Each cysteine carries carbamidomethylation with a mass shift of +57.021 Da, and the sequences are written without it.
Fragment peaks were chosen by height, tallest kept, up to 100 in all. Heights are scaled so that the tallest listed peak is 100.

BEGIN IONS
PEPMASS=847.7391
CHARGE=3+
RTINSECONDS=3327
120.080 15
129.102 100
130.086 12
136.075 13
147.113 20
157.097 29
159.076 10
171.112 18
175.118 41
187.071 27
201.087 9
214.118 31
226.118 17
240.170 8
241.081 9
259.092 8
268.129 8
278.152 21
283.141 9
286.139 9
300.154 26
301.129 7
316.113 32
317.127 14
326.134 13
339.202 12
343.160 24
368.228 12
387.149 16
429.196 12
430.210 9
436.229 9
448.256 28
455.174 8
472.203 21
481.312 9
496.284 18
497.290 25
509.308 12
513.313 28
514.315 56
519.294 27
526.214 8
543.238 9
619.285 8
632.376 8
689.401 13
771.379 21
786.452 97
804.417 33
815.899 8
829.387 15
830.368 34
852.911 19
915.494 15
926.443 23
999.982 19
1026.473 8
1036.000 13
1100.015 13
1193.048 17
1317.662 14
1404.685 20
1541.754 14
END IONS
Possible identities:
- [Carbamyl]-LGEEAFFYHSNCKEPGIAGLMK (99%)
Modified residues: carbamylation on the N-terminus
Theoretical neutral mass: 2540.1828 Da
Share of listed intensity explained: 64%
Protein match: Thymocyte nuclear protein 1 (THYN1, Q9P016)
Species: Homo sapiens
Neutral mass: 2540.195 Da
Order not fixed by the main ion series: N11-K13, G19-L20
Explained peaks:
* 120.080 = F immonium
* 129.102 = a1
* 130.086 = y1-NH3
* 136.075 = Y immonium
* 147.113 = y1
* 157.097 = b1
* 159.076 = int. GE-CO
* 171.112 = int. GI
* 187.071 = int. GE
* 201.087 = int. EA
* 214.118 = b2
* 241.081 = int. EE-H2O
* 259.092 = int. EE
* 278.152 = y2
* 301.129 = int. YH
* 316.113 = int. GEE
* 339.202 = int. PGIA
* 343.160 = b3
* 387.149 = int. GEEA
* 448.256 = y4
* 472.203 = b4
* 509.308 = int. PGIAGL
* 519.294 = y5
* 543.238 = b5
* 632.376 = y6
* 689.401 = y7
* 771.379 = y14(2+)
* 786.452 = y8
* 852.911 = y15(2+)
* 915.494 = y9
* 926.443 = y16(2+)
* 999.982 = y17(2+)
* 1100.015 = y19(2+)
* 1193.048 = y21(2+)
* 1317.662 = y12
* 1404.685 = y13
* 1541.754 = y14

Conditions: Organism: Homo sapiens. Protease: trypsin. Fragmentation used: HCD.